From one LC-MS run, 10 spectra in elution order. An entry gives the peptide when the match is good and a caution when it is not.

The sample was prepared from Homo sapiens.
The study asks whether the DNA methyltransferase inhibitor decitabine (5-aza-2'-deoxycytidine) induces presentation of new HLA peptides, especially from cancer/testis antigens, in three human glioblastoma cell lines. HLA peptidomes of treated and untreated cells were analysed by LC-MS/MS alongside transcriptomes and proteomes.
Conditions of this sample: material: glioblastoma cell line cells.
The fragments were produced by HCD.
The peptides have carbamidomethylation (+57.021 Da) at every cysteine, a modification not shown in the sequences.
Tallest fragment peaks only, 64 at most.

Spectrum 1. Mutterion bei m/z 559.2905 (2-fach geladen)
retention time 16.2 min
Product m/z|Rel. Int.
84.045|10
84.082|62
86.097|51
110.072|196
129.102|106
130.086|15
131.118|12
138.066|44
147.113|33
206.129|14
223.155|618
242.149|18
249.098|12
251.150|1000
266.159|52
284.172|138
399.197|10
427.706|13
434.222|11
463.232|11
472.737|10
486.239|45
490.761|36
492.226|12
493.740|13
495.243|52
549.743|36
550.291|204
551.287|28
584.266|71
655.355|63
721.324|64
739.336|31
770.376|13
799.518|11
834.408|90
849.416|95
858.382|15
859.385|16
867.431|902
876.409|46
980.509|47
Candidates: {"HLPDKQDHK": 0.99}
Modifications: none
Chemical formula: C48H76N16O15
Backbone bonds with an ion: 7 of 8
Stretches of unproven order: K5-Q6
Matched peaks:
ion	m/z
y1	147.113
y2	284.172
y3	399.197
y5	655.355
y6	770.376
y7	867.431
y7++	434.222
y8	980.509
y8++	490.761
b2	251.150
b4	463.232
b7	834.408
b8++	486.239
y1-H2O	129.102
y1-NH3	130.086
y2-H2O	266.159
y7-H2O	849.416
a2	223.155
p-H2O++	550.291
internal PDKQD	584.266
internal PDKQDH	721.324
immonium Q-NH3	84.045
immonium K-NH3	84.082
immonium L/I	86.097
immonium H	110.072

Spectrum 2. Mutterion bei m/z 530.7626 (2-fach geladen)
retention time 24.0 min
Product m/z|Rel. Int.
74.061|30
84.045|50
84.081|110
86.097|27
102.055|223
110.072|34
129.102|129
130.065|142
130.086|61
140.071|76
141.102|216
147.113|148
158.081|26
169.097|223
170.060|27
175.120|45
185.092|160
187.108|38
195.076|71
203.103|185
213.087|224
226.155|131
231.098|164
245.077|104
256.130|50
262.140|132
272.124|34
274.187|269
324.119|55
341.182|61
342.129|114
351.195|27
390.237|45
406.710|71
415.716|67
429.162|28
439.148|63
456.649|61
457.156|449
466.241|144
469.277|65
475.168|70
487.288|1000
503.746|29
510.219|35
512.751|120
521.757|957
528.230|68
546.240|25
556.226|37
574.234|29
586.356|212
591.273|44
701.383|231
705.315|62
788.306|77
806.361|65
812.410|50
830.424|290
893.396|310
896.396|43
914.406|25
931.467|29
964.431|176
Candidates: {"ETEDVPKDK": 0.99}
Modifications: none
Chemical formula: C44H73N11O19
Backbone bonds with an ion: 8 of 8
Stretches of unproven order: none
Matched peaks:
ion	m/z
y1	147.113
y2	262.140
y3	390.237
y4	487.288
y5	586.356
y6	701.383
y6++	351.195
y7	830.424
y7++	415.716
y8	931.467
y8++	466.241
b2	231.098
b4	475.168
b5	574.234
b8	914.406
y1-H2O	129.102
y1-NH3	130.086
y4-H2O	469.277
y7-H2O	812.410
y7-H2O++	406.710
b2-H2O	213.087
b3-H2O	342.129
b4-H2O	457.156
b5-H2O	556.226
b8-H2O	896.396
a1	102.055
a2	203.103
a5	546.240
p-H2O++	521.757
internal PK	226.155
internal ED	245.077
internal PKD	341.182
immonium T	74.061
immonium E-H2O	84.045
immonium K-NH3	84.081
Another precursor seems to contribute: PASTNSDDVR (2+), giving b2 169.097, y1 175.120, b3 256.130, y2 274.187, y5 591.273, y6 705.315, b8 788.306, y7 806.361, y8 893.396, y9 964.431

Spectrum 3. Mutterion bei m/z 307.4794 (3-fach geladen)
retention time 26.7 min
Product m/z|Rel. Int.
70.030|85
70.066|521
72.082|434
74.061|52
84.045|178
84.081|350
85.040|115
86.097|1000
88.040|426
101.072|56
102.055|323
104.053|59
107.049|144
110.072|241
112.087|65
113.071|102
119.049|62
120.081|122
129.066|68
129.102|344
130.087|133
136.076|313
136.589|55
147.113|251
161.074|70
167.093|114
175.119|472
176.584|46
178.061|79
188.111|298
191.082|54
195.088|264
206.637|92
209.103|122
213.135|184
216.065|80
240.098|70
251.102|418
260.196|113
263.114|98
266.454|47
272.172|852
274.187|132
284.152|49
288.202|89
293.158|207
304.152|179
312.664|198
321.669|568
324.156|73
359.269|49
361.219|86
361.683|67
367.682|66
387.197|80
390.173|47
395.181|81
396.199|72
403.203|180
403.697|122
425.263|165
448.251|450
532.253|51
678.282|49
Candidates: {"DYGHSSVR": 0.99}
Modifications: none
Chemical formula: C38H57N13O14
Backbone bonds with an ion: 7 of 7
Stretches of unproven order: none
Matched peaks:
ion	m/z
y1	175.119
y2	274.187
y3	361.219
y4	448.251
y5++	293.158
y6++	321.669
y7++	403.203
y5-H2O++	284.152
y6-H2O++	312.664
a1	88.040
a2	251.102
immonium V	72.082
immonium H	110.072
immonium R-NH3	112.087
immonium Y	136.076

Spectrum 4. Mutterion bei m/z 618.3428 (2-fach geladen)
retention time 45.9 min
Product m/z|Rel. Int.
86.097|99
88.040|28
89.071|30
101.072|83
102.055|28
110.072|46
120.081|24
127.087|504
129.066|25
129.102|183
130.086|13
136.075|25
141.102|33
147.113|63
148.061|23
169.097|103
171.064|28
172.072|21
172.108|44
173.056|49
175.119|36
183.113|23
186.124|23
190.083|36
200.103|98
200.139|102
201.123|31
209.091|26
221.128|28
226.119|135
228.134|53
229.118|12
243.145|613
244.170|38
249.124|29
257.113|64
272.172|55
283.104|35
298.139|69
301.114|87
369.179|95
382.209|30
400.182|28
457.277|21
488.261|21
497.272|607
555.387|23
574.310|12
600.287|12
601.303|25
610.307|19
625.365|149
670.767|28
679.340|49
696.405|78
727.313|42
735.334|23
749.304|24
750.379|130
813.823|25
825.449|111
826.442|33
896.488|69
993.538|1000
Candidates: {"[+43.0058]-AKPAEAPAAAAPK": 0.95}
Modifications: carbamylation on the N-terminus
Chemical formula: C54H90N16O17
Backbone bonds with an ion: 7 of 12
Stretches of unproven order: A1-K2, P7-A8, A9-P12
Matched peaks:
ion	m/z
y1	147.113
y5	457.277
y7	625.365
y8	696.405
y9	825.449
y10	896.488
y11	993.538
y11++	497.272
b2	243.145
y1-H2O	129.102
y1-NH3	130.086
b2-NH3	226.119
internal PA-CO	141.102
internal PA	169.097
internal PAE	298.139
internal PAEA	369.179
internal PAAAA	382.209
immonium E	102.055

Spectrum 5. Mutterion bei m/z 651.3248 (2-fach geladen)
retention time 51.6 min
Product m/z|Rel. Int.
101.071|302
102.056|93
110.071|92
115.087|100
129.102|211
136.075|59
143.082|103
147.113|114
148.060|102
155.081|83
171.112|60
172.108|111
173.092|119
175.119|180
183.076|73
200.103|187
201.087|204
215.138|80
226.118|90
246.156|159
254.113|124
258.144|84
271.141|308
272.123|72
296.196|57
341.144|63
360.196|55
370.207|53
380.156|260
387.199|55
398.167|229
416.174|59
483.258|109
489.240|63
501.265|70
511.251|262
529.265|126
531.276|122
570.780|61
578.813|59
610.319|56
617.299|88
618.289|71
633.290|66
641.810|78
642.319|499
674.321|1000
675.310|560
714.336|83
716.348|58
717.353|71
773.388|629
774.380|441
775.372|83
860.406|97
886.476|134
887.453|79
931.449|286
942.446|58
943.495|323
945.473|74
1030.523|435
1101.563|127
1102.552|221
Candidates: {"Q[+0.9840]AASGLVGQENAR": 0.99}
Modifications: deamidation on Q1
Chemical formula: C52H88N18O21
Backbone bonds with an ion: 11 of 12
Stretches of unproven order: Q1-A2
Matched peaks:
ion	m/z
y1	175.119
y2	246.156
y3	360.196
y4	489.240
y5	617.299
y6	674.321
y7	773.388
y7++	387.199
y8	886.476
y9	943.495
y10	1030.523
y11	1101.563
b2	201.087
b3	272.123
b5	416.174
b6	529.265
b10	942.446
b2-H2O	183.076
b3-H2O	254.113
b4-H2O	341.144
b5-H2O	398.167
b6-H2O	511.251
b7-H2O	610.319
a1	102.056
a2	173.092
a6	501.265
p-H2O++	642.319
internal AA-CO	115.087
internal AA	143.082
internal GL	171.112
internal SGL	258.144
immonium Q	101.071

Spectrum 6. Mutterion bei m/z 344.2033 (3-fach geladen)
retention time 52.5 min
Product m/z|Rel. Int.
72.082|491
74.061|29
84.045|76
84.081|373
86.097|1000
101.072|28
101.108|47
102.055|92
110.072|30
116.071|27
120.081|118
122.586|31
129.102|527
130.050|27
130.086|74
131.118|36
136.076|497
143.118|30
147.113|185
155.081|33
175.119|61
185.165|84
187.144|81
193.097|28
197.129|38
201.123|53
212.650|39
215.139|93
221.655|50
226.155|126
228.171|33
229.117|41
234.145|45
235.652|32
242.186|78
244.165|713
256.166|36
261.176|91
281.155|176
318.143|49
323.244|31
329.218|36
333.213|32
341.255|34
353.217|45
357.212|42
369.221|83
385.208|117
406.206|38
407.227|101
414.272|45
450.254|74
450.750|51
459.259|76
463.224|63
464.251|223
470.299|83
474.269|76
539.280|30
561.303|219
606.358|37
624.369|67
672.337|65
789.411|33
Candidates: {"LKVEPGYPK": 0.99}
Modifications: none
Chemical formula: C49H79N11O13
Backbone bonds with an ion: 8 of 8
Stretches of unproven order: none
Matched peaks:
ion	m/z
y1	147.113
y1++	74.061
y2	244.165
y2++	122.586
y3	407.227
y4	464.251
y5	561.303
y5++	281.155
y7	789.411
y8++	459.259
b2	242.186
b3	341.255
b4	470.299
b4++	235.652
b6	624.369
y1-H2O	129.102
y1-NH3	130.086
y2-H2O	226.155
y6-H2O	672.337
y8-H2O++	450.254
y8-NH3++	450.750
b3-H2O	323.244
b6-H2O	606.358
internal PG	155.081
internal VE-CO	201.123
internal KV	228.171
internal VE	229.117
internal PGY	318.143
internal KVE	357.212
immonium V	72.082
immonium E-H2O	84.045
immonium K-NH3	84.081
immonium L/I	86.097
immonium K	101.108
immonium E	102.055
immonium Y	136.076

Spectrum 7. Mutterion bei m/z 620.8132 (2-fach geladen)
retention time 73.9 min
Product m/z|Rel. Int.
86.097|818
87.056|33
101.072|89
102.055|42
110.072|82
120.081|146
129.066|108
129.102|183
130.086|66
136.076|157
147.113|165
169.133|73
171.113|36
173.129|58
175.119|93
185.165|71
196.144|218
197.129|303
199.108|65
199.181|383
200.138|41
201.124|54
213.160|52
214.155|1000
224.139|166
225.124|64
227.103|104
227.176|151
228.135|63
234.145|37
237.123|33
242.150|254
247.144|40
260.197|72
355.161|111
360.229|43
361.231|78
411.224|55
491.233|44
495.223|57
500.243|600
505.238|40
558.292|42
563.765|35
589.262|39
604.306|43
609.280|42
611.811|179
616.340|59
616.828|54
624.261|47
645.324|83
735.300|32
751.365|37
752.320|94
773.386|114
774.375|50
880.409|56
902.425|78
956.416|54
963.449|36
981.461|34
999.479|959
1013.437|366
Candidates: {"QIPEQSFYTK": 0.99}
Modifications: none
Chemical formula: C57H85N13O18
Backbone bonds with an ion: 7 of 9
Stretches of unproven order: Q1-I2, Y8-T9
Matched peaks:
ion	m/z
y1	147.113
y3	411.224
y4	558.292
y5	645.324
y6	773.386
y7	902.425
y8	999.479
y8++	500.243
b2	242.150
y1-H2O	129.102
y1-NH3	130.086
y8-H2O	981.461
y8-H2O++	491.233
b2-H2O	224.139
b2-NH3	225.124
a1	101.072
a2	214.155
p-H2O++	611.811
internal PE-CO	199.108
internal PE	227.103
internal PEQ	355.161
internal PEQSF	589.262
internal PEQSFY	752.320
immonium L/I	86.097
immonium E	102.055
immonium F	120.081
immonium Y	136.076

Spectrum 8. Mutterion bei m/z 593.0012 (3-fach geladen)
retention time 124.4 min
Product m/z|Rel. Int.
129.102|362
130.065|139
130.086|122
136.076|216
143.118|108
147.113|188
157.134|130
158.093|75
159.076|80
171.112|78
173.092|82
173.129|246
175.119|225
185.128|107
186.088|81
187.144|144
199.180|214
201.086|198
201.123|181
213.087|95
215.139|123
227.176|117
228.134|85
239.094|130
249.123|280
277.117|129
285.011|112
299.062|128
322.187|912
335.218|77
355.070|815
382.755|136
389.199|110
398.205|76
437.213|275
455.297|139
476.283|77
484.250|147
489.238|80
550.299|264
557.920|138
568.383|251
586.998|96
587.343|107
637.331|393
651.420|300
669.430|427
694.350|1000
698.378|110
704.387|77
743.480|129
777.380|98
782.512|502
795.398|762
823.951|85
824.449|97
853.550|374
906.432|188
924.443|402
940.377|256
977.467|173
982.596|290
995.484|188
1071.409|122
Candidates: {"KVNIITLAETGSLDFR": 0.99}
Modifications: none
Chemical formula: C79H133N21O25
Backbone bonds with an ion: 12 of 15
Stretches of unproven order: K1-I4
Matched peaks:
ion	m/z
y1	175.119
y2	322.187
y3	437.213
y4	550.299
y5	637.331
y6	694.350
y7	795.398
y7++	398.205
y8	924.443
y9	995.484
b4	455.297
b5	568.383
b6	669.430
b6++	335.218
b7	782.512
b8	853.550
b9	982.596
y1-NH3	158.093
y7-H2O	777.380
y7-H2O++	389.199
y8-H2O	906.432
y9-H2O	977.467
y9-H2O++	489.238
b6-H2O	651.420
b7-H2O++	382.755
p-H2O+++	586.998
internal LA-CO	157.134
internal TG	159.076
internal AE-CO	173.092
internal SL-CO	173.129
internal LA	185.128
internal IT-CO	187.144
internal II-CO	199.180
internal AE	201.086
internal SL	201.123
internal IT	215.139
internal II	227.176
internal NI	228.134

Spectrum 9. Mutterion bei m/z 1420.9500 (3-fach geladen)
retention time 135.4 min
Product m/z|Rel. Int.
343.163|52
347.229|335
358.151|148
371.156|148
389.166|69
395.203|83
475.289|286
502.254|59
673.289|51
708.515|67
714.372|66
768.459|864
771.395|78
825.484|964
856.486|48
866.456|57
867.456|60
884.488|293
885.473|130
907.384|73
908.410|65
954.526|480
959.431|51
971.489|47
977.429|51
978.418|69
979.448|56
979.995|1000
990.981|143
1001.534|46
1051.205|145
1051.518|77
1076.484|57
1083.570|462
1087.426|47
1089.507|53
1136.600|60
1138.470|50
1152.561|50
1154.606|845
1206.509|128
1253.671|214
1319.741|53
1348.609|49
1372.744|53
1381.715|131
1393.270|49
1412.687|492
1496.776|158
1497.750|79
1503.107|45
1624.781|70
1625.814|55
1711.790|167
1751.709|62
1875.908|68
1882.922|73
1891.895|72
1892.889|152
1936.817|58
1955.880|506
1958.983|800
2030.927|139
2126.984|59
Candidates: {"DSSVLDGTDSQTGNDEEAFDFFEEQ[+0.9840]DQVAEEGPPVQSLK": 0.55, "DSSVLDGTDSQTGN[+0.9840]DEEAFDFFEEQDQVAEEGPPVQSLK": 0.20, "DSSVLDGTDSQTGNDEEAFDFFEEQDQVAEEGPPVQSLK with an M+1 precursor": 0.05, "anything else": 0.20}
Matched peaks for the leading candidate:
ion	m/z
y3	347.229
y4	475.289
y7	768.459
y8	825.484
y9	954.526
y10	1083.570
y11	1154.606
y12	1253.671
y13	1381.715
y14	1496.776
y15	1625.814
y18	2030.927
y19++	1089.507
y35++	1936.817
b4	389.166
b5	502.254
b12	1206.509
y11-H2O	1136.600
b4-H2O	371.156
internal DQV	343.163

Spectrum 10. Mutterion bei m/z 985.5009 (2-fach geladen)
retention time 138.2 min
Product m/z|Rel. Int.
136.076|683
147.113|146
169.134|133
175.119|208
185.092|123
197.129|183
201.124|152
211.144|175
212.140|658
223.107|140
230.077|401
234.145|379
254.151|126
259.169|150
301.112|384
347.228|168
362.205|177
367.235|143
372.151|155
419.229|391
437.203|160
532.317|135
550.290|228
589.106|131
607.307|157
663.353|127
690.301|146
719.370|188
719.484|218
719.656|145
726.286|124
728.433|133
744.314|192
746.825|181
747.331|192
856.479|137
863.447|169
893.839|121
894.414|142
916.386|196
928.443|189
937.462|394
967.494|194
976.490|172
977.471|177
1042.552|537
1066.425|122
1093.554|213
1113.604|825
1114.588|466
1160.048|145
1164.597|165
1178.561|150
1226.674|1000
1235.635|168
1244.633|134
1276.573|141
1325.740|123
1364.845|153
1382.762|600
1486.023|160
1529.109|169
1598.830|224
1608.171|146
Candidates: {"NN[+0.9840]AASEGVLASFFNSLLSK": 0.60, "N[+0.9840]NAASEGVLASFFNSLLSK": 0.40}
Matched peaks for the leading candidate:
ion	m/z
y1	147.113
y2	234.145
y3	347.228
y9	1042.552
y10	1113.604
y11	1226.674
y12	1325.740
y13	1382.762
y15	1598.830
b2	230.077
b3	301.112
b4	372.151
b8	744.314
b10	928.443
p-H2O++	976.490
internal LASF	419.229